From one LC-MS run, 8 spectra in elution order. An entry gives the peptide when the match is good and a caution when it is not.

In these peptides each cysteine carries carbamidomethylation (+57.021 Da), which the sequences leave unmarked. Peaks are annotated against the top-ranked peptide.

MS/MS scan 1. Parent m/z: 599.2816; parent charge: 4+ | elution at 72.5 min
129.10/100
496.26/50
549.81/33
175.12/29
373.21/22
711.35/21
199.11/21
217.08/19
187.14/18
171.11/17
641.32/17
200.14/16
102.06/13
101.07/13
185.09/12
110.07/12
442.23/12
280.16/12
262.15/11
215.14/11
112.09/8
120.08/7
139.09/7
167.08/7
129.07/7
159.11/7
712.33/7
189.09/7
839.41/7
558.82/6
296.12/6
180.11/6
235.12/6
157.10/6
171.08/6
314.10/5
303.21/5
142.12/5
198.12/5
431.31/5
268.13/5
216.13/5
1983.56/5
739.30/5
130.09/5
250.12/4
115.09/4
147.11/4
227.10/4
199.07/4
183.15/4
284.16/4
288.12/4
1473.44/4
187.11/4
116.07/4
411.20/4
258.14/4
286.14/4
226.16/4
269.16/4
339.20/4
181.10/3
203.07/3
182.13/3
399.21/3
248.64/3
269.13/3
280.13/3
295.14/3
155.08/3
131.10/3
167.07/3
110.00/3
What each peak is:
y1: 175.12
y2: 262.15
y3: 399.21
y4: 496.26
y4++: 248.64
y6: 711.35
y7: 839.41
b2: 199.11
b3: 286.14
y7-H2O++: 411.20
b2-H2O: 181.10
b3-H2O: 268.13
b6-NH3++: 284.16
a2: 171.11
a3: 258.14
internal PLQ: 339.20
Q immonium: 101.07
E immonium: 102.06
H immonium: 110.07
R-NH3 immonium: 112.09
Candidate sequences:
- TPSVAKS[Phospho]PEAKS[Phospho]PLQSQPHSR picked at isotope +2	moderate, 80%
- TPS[Phospho]VAKSPEAKS[Phospho]PLQSQPHSR picked at isotope +2	very low, 5%
- anything else	very low, 15%
Localization is not certain.

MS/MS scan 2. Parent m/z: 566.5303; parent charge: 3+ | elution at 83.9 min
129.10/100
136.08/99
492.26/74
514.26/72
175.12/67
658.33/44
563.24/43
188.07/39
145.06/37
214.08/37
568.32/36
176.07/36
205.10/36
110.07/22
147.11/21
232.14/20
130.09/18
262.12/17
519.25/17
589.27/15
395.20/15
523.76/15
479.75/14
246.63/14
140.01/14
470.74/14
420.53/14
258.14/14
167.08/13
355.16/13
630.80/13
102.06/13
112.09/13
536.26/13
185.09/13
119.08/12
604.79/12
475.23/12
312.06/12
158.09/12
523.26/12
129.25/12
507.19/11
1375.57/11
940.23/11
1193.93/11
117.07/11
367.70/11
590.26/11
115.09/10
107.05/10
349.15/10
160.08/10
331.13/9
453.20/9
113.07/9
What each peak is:
y1: 175.12
y2: 232.14
y3: 395.20
y4: 492.26
y4++: 246.63
b2: 145.06
b3: 312.06
y1-NH3: 158.09
y4-NH3: 475.23
y6-H3PO4: 658.33
y9-H3PO4++: 479.75
y10-H3PO4++: 563.24
b3-H3PO4: 214.08
a2: 117.07
R-NH3 immonium: 112.09
Y immonium: 136.08
Candidate sequences:
- SGS[Phospho]YS[Phospho]GRSPS[Phospho]PYGR	low, 50%
- SGS[Phospho]YSGRS[Phospho]PS[Phospho]PYGR	very low, 15%
- S[Phospho]GSYS[Phospho]GRSPS[Phospho]PYGR	very low, 10%
- SGS[Phospho]YS[Phospho]GRS[Phospho]PSPYGR	very low, 5%
- anything else	very low, 20%
Localization is not certain.

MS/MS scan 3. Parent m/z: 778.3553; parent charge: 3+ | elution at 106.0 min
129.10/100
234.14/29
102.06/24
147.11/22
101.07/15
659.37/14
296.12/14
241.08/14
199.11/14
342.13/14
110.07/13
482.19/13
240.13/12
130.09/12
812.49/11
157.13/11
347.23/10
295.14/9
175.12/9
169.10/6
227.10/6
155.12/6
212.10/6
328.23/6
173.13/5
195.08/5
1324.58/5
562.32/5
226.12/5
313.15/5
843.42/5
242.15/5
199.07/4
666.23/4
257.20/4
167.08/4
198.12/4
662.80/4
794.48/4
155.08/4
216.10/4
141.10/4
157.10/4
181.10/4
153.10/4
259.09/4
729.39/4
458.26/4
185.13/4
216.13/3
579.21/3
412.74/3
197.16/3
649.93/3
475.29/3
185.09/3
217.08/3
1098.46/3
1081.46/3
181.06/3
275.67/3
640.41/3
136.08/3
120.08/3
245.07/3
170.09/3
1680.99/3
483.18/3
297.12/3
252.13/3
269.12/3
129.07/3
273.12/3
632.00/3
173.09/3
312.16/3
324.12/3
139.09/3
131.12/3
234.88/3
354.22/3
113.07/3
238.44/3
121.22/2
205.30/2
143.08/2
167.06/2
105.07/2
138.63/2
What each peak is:
y1: 147.11
y2: 234.14
y3: 347.23
y4: 475.29
y5: 562.32
y6: 659.37
b2: 257.20
b2++: 129.10
b3: 328.23
b6: 640.41
b8: 812.49
y1-NH3: 130.09
y2-H2O: 216.13
y4-NH3: 458.26
y8-H3PO4: 843.42
b8-H2O: 794.48
internal PSQ-H2O: 295.14
internal PSQ: 313.15
Q immonium: 101.07
E immonium: 102.06
Candidate sequences:
- KKAALQTAPES[Phospho]ADDS[Phospho]PSQLSK picked at isotope +1	high, 95%
Chemical formula: C91H156N26O41P2

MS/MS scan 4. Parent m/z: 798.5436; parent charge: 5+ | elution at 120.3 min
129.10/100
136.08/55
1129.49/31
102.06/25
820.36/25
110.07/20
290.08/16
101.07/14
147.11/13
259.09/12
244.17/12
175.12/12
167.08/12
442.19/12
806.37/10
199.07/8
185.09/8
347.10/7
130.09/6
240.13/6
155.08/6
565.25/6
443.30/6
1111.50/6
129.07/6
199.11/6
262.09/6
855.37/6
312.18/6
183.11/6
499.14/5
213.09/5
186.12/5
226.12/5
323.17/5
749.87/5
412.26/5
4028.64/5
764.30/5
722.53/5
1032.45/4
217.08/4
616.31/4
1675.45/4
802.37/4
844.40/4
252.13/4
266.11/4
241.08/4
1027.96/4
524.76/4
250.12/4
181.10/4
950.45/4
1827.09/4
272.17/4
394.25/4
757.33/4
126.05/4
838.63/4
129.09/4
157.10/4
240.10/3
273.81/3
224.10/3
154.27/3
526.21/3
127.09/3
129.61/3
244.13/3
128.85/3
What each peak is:
y1: 147.11
y8: 820.36
y10: 1032.45
y11: 1129.49
y11++: 565.25
b2++: 129.10
y1-NH3: 130.09
y11-H2O: 1111.50
b14-H3PO4++: 806.37
internal PS-CO: 157.10
internal PS-H2O: 167.08
internal PS: 185.09
internal GK: 186.12
internal SE-H2O: 199.07
internal PD: 213.09
internal SE: 217.08
internal CE-CO: 262.09
internal CE: 290.08
internal CEG: 347.10
internal PSEQ: 442.19
Q immonium: 101.07
E immonium: 102.06
H immonium: 110.07
Y immonium: 136.08
Candidate sequences:
- KKLSDCEGS[Phospho]VHCEVPSEQYACEGKPPDPDSEGSTK picked at isotope +1	very low, 30%
- KKLS[Phospho]DCEGSVHCEVPSEQYACEGKPPDPDSEGSTK picked at isotope +1	very low, 25%
- anything else	low, 45%
Localization is not certain.

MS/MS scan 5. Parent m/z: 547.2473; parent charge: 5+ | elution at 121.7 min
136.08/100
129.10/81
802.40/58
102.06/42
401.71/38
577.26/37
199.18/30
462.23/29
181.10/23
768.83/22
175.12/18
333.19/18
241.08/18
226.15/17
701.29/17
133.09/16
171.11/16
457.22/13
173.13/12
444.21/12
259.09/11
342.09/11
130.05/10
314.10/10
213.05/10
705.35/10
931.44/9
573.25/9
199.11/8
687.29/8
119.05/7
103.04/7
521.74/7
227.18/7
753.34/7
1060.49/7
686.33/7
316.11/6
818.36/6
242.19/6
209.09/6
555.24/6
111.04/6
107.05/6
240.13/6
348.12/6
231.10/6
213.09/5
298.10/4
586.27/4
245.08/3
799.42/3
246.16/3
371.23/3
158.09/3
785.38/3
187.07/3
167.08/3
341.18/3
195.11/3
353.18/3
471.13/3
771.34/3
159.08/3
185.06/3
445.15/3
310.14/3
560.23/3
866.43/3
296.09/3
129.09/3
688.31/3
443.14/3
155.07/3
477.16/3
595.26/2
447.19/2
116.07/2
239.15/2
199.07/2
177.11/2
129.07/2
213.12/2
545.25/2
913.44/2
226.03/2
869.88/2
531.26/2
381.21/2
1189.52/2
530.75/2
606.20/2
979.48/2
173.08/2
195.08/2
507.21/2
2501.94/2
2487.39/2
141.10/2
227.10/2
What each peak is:
y1: 175.12
y2: 246.16
y3: 333.19
y4: 462.23
y5: 577.26
y6: 705.35
y6++: 353.18
y7: 802.40
y7++: 401.71
y8: 931.44
y9: 1060.49
y9++: 530.75
y10: 1189.52
y10++: 595.26
b2: 227.18
b7: 799.42
b13++: 771.34
y1-NH3: 158.09
y4-H2O: 444.21
y5-NH3: 560.23
y7-NH3: 785.38
y8-H2O: 913.44
y8-H2O++: 457.22
y9-H2O++: 521.74
y10-H2O++: 586.27
y12-H3PO4++: 687.29
y13-H3PO4++: 768.83
y14-H3PO4++: 818.36
a2: 199.18
internal SA: 159.08
internal PT-CO: 171.11
internal PT-H2O: 181.10
internal EG: 187.07
internal PT: 199.11
internal EP-H2O: 209.09
internal PK: 226.15
internal EP: 227.10
internal EE-CO: 231.10
internal EE-H2O: 241.08
internal LK: 242.19
internal DE: 245.08
internal EE: 259.09
internal EGE-H2O: 298.10
internal EGE: 316.11
internal PKD: 341.18
internal LKE: 371.23
internal EGEE: 445.15
E immonium: 102.06
Y immonium: 136.08
y9++ isotope: 531.26
Candidate sequences:
- LLKEGEEPTVYS[Phospho]DEEEPKDESAR picked at isotope +2	very high, 99%
Chemical formula: C112H177N28O49P

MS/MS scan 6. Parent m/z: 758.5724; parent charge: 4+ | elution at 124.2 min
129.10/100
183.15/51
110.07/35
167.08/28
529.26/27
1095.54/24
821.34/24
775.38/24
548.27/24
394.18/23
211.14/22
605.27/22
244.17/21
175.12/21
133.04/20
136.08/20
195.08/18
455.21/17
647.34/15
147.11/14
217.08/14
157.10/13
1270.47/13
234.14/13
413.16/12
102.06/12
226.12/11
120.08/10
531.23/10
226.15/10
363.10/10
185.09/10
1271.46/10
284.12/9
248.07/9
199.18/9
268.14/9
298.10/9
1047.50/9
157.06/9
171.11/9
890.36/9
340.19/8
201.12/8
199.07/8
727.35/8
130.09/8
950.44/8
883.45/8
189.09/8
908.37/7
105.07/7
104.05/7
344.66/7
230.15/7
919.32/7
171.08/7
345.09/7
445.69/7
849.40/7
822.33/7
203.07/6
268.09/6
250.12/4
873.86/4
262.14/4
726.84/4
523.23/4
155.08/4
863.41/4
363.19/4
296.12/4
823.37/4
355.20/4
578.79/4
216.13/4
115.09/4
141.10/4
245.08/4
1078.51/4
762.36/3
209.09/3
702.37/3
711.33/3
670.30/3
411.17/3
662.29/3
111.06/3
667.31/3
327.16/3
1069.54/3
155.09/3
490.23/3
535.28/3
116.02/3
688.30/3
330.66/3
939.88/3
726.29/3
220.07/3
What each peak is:
y1: 147.11
y2: 234.14
y3: 394.18
y4: 531.23
y6: 727.35
y7: 883.45
y9: 1095.54
y9++: 548.27
y11++: 670.30
y12++: 726.84
y13++: 775.38
b7: 919.32
y1-H2O: 129.10
y1-NH3: 130.09
y2-H2O: 216.13
y9-NH3: 1078.51
b4-H3PO4: 490.23
b5-H3PO4: 605.27
b7-H3PO4: 821.34
b7-H3PO4++: 411.17
b8-H3PO4: 908.37
b11-H3PO4: 1270.47
internal PLE: 340.19
internal DSC-H2O: 345.09
internal DSC: 363.10
internal PLED: 455.21
internal PDRPVH: 702.37
E immonium: 102.06
H immonium: 110.07
C(cam) immonium: 133.04
Y immonium: 136.08
Candidate sequences:
- RTYS[Phospho]DTDSCSDIPLEDPDRPVHCSK picked at isotope +1	low, 60%
- RT[Phospho]YSDTDSCSDIPLEDPDRPVHCSK picked at isotope +1	very low, 35%
Localization is not certain.

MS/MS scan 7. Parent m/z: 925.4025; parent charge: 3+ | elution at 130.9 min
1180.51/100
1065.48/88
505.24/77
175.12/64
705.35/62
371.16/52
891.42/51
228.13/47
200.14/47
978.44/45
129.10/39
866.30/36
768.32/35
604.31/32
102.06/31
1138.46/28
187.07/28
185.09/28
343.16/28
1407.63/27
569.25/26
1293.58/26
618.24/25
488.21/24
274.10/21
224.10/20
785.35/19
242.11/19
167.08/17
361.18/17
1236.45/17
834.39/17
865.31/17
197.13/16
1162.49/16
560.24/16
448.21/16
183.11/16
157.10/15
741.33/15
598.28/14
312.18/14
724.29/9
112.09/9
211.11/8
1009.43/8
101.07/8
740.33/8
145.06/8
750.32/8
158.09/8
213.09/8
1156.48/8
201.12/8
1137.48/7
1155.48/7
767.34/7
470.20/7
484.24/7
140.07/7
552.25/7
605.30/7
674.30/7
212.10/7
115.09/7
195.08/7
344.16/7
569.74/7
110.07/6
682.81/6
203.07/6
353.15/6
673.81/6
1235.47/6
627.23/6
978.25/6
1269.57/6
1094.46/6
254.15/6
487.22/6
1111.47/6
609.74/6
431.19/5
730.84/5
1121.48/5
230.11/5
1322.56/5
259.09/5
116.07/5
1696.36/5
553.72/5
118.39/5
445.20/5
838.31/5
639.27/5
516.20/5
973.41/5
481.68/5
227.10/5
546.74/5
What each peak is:
y1: 175.12
y3: 361.18
y4: 448.21
y5: 505.24
y6: 604.31
y7: 705.35
y8: 834.39
y9: 891.42
y10: 978.44
y11: 1065.48
y12: 1180.51
y13: 1293.58
y14: 1407.63
b2: 230.11
b11++: 627.23
y1-NH3: 158.09
y3-NH3: 344.16
y4-NH3: 431.19
y5-H2O: 487.22
y5-NH3: 488.21
y12-H2O: 1162.49
b2-H2O: 212.10
b2-NH3: 213.09
b7-H3PO4: 785.35
b7-H2O: 865.31
b7-NH3: 866.30
b8-H2O++: 481.68
b10-H2O++: 553.72
b11-H2O: 1235.47
b11-NH3: 1236.45
b11-H2O++: 618.24
a1: 101.07
internal VG-CO: 129.10
internal SG: 145.06
internal VG: 157.10
internal PS-H2O: 167.08
internal TV-H2O: 183.11
internal PS: 185.09
internal GE: 187.07
internal IN-CO: 200.14
internal TV: 201.12
internal DS: 203.07
internal PSG-H2O: 224.10
internal EP: 227.10
internal IN: 228.13
internal PSG: 242.11
internal SGE: 274.10
internal NID: 343.16
internal EPSG: 371.16
internal PSGEI: 484.24
internal PSGEIN: 598.28
E immonium: 102.06
R-NH3 immonium: 112.09
Candidate sequences:
- QTS[Phospho]NRSEPSGEINIDSSGETVGSGER picked at isotope +1	moderate, 75%
- QTSNRS[Phospho]EPSGEINIDSSGETVGSGER picked at isotope +1	very low, 20%
Localization is not certain.

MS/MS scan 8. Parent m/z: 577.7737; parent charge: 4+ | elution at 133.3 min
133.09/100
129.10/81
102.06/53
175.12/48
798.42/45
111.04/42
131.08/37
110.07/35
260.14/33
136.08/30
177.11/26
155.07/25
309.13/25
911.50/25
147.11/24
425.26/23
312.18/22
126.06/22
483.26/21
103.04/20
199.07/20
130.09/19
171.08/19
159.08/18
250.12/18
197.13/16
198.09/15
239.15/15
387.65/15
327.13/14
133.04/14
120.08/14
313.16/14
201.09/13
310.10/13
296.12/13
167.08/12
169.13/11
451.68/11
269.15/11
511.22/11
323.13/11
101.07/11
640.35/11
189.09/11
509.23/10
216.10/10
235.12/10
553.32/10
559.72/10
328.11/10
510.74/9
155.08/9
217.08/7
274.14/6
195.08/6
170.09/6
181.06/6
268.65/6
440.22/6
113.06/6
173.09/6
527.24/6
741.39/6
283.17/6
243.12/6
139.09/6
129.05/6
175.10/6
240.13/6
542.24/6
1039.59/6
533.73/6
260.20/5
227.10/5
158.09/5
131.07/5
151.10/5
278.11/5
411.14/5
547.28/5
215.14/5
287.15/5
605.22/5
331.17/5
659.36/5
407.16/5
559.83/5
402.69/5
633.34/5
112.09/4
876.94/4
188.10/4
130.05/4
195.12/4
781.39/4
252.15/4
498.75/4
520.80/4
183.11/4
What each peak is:
y1: 175.12
y2: 312.18
y3: 425.26
y4: 553.32
y5: 640.35
y6: 741.39
y7: 798.42
y8: 911.50
y9: 1039.59
y11++: 633.34
b2: 216.10
y1-NH3: 158.09
y4-NH3++: 268.65
y7-NH3: 781.39
b2-H2O: 198.09
b2-NH3: 199.07
b3-H2O: 327.13
b3-NH3: 328.11
b4-H2O: 440.22
b5-H2O: 527.24
a1: 101.07
a2: 188.10
E immonium: 102.06
H immonium: 110.07
R-NH3 immonium: 112.09
y4-NH3++ isotope: 269.15
Candidate sequences:
- QSELSAEES[Phospho]PEKLGTSQLHR picked at isotope +2	moderate, 70%
- QSELS[Phospho]AEESPEKLGTSQLHR picked at isotope +2	very low, 30%
Localization is not certain.

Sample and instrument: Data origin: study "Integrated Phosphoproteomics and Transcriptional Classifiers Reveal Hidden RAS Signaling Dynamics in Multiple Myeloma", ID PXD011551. Species sampled: Homo sapiens. Sample details: health: multiple myeloma; strain: MM.1S; extract: phosphopeptide enrichment (Fe3+-IMAC). The digest was prepared with trypsin. The peptide ions were fragmented by HCD; the mass spectrometer was Q Exactive Plus.